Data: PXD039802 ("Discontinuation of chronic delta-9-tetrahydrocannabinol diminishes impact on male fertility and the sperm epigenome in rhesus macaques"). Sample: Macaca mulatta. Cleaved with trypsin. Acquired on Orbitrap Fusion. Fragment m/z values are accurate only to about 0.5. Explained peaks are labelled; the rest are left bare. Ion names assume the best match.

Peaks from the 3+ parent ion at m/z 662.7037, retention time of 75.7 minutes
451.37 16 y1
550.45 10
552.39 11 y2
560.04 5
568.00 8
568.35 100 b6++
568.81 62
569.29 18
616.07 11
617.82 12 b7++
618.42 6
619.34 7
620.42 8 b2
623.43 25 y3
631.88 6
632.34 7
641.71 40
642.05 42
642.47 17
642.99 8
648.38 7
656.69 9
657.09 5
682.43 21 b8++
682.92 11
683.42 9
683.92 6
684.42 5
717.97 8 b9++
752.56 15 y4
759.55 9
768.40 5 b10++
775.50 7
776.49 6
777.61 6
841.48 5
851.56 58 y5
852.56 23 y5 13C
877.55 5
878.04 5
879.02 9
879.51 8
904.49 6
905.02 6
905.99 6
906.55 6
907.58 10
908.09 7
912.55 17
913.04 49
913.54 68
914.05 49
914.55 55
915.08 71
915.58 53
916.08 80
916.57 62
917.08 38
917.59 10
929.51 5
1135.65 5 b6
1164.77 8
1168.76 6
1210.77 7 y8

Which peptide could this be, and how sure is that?
(tmtpro)-WERPFDVEATK(tmtpro)
Estimated probability: 0.99